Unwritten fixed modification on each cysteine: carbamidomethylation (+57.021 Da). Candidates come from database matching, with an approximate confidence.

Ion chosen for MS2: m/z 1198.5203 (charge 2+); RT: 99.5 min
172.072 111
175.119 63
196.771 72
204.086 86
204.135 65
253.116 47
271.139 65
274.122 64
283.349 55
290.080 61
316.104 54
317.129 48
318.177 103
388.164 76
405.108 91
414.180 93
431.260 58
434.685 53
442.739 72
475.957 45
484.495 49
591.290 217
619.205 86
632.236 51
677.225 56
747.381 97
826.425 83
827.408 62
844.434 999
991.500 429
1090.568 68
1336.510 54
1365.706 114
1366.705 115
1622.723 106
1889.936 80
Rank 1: GNVCEDVDECQVFPGVCINGK [99%]
Mods: only the fixed ones
Calculated mass: 2395.0243 Da
Share of listed intensity explained: 70%
Bond coverage: 11 of 20
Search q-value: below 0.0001
From protein: Fibrillin-1 (fbn1, A0A8P4KN02)
Organism: Dicentrarchus labrax
Peak assignments: 172.072 -> b2 | 204.135 -> y2 | 271.139 -> b3 | 274.122 -> int CI | 290.080 -> int CE | 317.129 -> int GVC | 318.177 -> y3 | 388.164 -> int CQV | 405.108 -> int CED | 414.180 -> int PGVC | 431.260 -> y4 | 591.290 -> y5 | 747.381 -> y7 | 827.408 -> y8-17 | 844.434 -> y8 | 991.500 -> y9 | 1090.568 -> y10 | 1622.723 -> y14

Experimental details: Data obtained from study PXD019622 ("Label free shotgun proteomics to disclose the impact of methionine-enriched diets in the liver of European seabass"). The sample was prepared from Dicentrarchus labrax. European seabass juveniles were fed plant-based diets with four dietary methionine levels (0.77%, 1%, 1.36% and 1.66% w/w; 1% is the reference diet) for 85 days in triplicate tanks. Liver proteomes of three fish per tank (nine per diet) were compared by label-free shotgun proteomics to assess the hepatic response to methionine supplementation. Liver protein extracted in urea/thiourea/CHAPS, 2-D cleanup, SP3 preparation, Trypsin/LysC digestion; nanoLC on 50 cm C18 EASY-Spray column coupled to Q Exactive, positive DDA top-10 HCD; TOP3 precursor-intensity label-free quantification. Sample conditions: material: liver; time: 85 days of feeding. Protein digestion was performed with trypsin. Recorded on Q Exactive.